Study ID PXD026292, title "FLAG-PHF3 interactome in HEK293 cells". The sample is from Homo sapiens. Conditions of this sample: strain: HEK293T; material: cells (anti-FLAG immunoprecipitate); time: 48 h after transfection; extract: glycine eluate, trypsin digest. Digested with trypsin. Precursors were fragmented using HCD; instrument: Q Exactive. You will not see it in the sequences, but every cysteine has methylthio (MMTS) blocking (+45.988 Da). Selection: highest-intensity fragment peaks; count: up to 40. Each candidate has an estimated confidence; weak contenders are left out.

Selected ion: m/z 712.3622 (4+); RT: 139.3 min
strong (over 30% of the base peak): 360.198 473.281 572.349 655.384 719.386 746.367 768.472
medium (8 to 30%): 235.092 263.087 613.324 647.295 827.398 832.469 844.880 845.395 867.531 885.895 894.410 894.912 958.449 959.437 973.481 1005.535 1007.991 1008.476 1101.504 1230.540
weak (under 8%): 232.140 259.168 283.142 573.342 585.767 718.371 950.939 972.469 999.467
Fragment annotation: {"232.140": "y_2", "235.092": "a_2", "263.087": "b_2", "360.198": "y_4", "473.281": "y_5", "572.349": "y_6", "647.295": "b_5", "655.384": "y_7-CH4SO", "718.371": "a_6", "719.386": "y_7", "746.367": "b_6", "768.472": "y_8-CH4SO", "832.469": "y_8", "844.880": "b_14++", "885.895": "b_15-NH3++", "894.410": "b_15++", "894.912": "b_15++ M+1", "958.449": "b_16++", "972.469": "b_8", "999.467": "b_17-NH3++", "1101.504": "b_9", "1230.540": "b_10"}
Peptide candidates:
* CLLDRVPEEEKDTNVQVLM[Oxidation]VLGAGR (very high)
Modified residues: oxidation on M19 | Molecular formula: C119H204N34O40S3 | Monoisotopic mass: 2845.4136 Da | Mass error: +2.1 ppm | Share of listed intensity explained: 79% | Cleavages seen: 15 of 24 | Organism: Homo sapiens